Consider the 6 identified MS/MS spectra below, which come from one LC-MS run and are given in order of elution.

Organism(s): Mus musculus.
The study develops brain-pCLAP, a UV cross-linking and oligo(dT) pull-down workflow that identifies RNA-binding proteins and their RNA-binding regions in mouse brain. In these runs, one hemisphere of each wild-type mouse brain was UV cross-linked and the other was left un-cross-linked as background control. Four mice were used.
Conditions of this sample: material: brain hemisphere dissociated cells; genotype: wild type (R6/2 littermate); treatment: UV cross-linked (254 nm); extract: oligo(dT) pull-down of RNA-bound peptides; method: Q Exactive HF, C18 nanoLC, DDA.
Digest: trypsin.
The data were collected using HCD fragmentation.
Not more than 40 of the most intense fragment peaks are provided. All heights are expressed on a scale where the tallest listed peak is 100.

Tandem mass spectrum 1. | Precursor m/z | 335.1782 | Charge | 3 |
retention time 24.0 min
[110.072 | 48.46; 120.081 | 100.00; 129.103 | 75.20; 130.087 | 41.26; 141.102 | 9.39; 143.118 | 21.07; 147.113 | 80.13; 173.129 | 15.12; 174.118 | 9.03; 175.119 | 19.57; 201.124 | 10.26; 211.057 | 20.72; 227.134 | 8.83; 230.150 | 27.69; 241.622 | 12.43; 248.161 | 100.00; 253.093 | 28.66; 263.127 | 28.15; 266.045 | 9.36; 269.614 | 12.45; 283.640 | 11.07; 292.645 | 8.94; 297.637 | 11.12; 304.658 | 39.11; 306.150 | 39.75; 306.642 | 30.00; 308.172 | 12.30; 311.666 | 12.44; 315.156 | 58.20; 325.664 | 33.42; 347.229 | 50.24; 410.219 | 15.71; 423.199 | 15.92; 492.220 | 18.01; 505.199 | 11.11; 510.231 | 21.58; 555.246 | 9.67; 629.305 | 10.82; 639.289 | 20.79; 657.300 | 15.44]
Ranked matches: {"GIHDSFVTK": 0.99}
Molecular formula: C45H70N12O14 | Monoisotopic mass: 1002.5134 Da | Species: Mus musculus | Neutral mass: 1002.513 Da
Labelled peaks: imm(H) 110.072 | imm(F) 120.081 | y1-H2O 129.103 | y1-NH3 130.087 | a2 143.118 | y1 147.113 | int VT-CO 173.129 | y3^2+ 174.118 | int VT 201.124 | y2-H2O 230.150 | y2 248.161 | int HD 253.093 | b3 308.172 | y3 347.229 | b4 423.199 | b5-H2O 492.220 | b5 510.231 | a6 629.305 | b6-H2O 639.289 | b6 657.300

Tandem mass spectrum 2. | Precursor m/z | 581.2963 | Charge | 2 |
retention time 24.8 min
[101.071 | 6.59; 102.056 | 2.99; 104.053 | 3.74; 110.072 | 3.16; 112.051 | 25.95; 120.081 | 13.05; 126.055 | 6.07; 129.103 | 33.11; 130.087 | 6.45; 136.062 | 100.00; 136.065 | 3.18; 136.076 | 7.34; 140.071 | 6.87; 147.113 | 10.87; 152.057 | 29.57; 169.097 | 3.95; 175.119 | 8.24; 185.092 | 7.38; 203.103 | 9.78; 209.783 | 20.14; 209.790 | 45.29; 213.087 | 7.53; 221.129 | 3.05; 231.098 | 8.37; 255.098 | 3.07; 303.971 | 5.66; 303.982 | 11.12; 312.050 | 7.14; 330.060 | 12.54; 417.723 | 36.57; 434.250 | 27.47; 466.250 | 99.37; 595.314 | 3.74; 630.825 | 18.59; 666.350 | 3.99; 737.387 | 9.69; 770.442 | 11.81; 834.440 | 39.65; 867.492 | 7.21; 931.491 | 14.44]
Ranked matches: {"ETPPAALM[+15.9949]TSK": 0.99}
Molecular formula: C49H84N12O18S | Monoisotopic mass: 1160.5747 Da | Species: Mus musculus | Neutral mass: 1160.578 Da
Labelled peaks: a1 102.056 | imm(M) 104.053 | y1-H2O 129.103 | y1-NH3 130.087 | y1 147.113 | a2 203.103 | b2-H2O 213.087 | b2 231.098 | y8^2+ 417.723 | y9-CH4SO^2+ 434.250 | y9^2+ 466.250 | y5 595.314 | y6 666.350 | y7 737.387 | y8-CH4SO 770.442 | y8 834.440 | y9-CH4SO 867.492 | y9 931.491

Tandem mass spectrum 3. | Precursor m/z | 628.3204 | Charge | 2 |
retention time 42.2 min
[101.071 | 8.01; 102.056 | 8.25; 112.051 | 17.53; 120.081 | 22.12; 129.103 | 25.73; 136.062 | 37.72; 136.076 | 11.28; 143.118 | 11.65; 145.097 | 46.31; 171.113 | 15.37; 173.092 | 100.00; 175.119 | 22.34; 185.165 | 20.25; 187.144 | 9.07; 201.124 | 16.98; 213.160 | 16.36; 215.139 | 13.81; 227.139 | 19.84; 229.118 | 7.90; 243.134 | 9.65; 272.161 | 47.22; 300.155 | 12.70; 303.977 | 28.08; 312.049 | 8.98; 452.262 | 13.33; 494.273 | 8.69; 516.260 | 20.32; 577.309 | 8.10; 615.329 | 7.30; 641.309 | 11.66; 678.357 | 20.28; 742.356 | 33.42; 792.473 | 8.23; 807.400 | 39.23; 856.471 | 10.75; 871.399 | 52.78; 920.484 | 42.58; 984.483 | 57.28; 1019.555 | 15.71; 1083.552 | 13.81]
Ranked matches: {"TAVLETM[+15.9949]TAFR": 0.99}
Molecular formula: C54H90N14O18S | Monoisotopic mass: 1254.6278 Da | Species: Mus musculus | Neutral mass: 1254.626 Da
Labelled peaks: imm(E) 102.056 | imm(F) 120.081 | int AV-CO 143.118 | a2 145.097 | int AV 171.113 | b2 173.092 | y1 175.119 | int VL-CO 185.165 | int VL 213.160 | int LE-CO 215.139 | int LE 243.134 | b3 272.161 | y4 494.273 | y5-CH4SO 577.309 | y5 641.309 | y6-CH4SO 678.357 | y6 742.356 | y7-CH4SO 807.400 | y7 871.399 | y8-CH4SO 920.484 | y8 984.483 | y9-CH4SO 1019.555 | y9 1083.552

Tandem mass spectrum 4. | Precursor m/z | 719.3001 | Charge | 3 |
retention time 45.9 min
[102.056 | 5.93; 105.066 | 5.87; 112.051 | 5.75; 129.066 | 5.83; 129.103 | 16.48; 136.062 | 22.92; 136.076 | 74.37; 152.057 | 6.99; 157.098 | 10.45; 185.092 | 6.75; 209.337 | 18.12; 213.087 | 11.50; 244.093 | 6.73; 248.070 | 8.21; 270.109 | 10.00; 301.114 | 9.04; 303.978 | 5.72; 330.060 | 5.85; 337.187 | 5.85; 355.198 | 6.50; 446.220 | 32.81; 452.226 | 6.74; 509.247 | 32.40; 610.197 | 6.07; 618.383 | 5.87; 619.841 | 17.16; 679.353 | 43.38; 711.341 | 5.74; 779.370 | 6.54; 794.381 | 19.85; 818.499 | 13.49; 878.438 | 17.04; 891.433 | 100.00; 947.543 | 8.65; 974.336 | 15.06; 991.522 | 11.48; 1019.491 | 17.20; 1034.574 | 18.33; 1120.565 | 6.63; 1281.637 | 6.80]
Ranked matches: {"M[+15.9949]GM[+15.9949]GNSYSGGYGAPDGLGGYGR": 0.90}
Molecular formula: C89H130N26O33S2 | Monoisotopic mass: 2154.8735 Da | Species: Mus musculus | Neutral mass: 2154.878 Da
Labelled peaks: int GA 129.066 | imm(Y) 136.076 | int PD-CO 185.092 | int PD 213.087 | int PDG 270.109 | y9^2+ 446.220 | y4 452.226 | y5 509.247 | b6 610.197 | y7 679.353 | y8 794.381 | y9 891.433 | b10 974.336 | y11 1019.491

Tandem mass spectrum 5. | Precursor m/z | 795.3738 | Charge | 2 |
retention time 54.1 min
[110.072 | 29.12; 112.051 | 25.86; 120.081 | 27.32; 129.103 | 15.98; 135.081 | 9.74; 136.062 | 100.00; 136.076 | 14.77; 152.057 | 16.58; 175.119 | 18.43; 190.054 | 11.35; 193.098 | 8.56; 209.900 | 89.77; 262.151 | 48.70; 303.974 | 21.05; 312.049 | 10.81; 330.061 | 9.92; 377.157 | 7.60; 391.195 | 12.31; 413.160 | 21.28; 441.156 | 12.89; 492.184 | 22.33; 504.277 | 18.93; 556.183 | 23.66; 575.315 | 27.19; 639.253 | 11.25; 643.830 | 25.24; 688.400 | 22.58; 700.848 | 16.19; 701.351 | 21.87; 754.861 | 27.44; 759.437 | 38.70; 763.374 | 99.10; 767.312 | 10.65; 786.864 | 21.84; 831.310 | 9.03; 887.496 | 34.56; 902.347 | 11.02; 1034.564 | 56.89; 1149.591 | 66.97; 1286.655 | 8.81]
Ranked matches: {"[+42.0106]-M[+15.9949]NHDFQALALESR": 0.99}
Molecular formula: C67H104N20O23S | Monoisotopic mass: 1588.7304 Da | Species: Mus musculus | Neutral mass: 1588.733 Da
Labelled peaks: imm(H) 110.072 | imm(F) 120.081 | y1 175.119 | b1 190.054 | y2 262.151 | b3-CH4SO 377.157 | y3 391.195 | a3 413.160 | b3 441.156 | b4-CH4SO 492.184 | y4 504.277 | b4 556.183 | y5 575.315 | b5-CH4SO 639.253 | y11^2+ 643.830 | y6 688.400 | y12^2+ 700.848 | y12^2+ M+1 701.351 | y7 759.437 | prec-CH4SO^2+ 763.374 | b6-CH4SO 767.312 | prec-NH3^2+ 786.864 | b6 831.310 | y8 887.496 | b7 902.347 | y9 1034.564 | y10 1149.591 | y11 1286.655

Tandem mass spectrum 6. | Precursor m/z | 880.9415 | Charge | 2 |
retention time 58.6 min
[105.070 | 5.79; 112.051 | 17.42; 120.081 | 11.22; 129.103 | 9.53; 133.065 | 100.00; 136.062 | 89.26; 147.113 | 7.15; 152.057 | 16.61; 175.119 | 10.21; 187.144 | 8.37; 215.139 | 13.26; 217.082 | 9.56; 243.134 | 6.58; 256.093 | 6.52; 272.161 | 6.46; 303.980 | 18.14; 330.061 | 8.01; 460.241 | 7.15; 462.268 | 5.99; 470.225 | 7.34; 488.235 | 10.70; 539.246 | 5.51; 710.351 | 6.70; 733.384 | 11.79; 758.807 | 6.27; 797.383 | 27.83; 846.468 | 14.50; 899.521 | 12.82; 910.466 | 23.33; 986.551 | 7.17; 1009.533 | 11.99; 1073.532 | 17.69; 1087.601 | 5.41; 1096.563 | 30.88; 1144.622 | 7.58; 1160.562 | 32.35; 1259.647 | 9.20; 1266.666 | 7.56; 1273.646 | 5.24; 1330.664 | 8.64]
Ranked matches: {"ITDTGLSYLSTM[+15.9949]SSLR": 0.99}
Molecular formula: C74H125N19O28S | Monoisotopic mass: 1759.8662 Da | Species: Mus musculus | Neutral mass: 1759.868 Da
Labelled peaks: y1 175.119 | a2 187.144 | b2 215.139 | int TGL 272.161 | a5 460.241 | y4 462.268 | b5-H2O 470.225 | b5 488.235 | y6 710.351 | y7-CH4SO 733.384 | y7 797.383 | y8-CH4SO 846.468 | y8 910.466 | y9-CH4SO 1009.533 | y9 1073.532 | y10-CH4SO 1096.563 | y10 1160.562 | y12-CH4SO 1266.666 | y11 1273.646 | y12 1330.664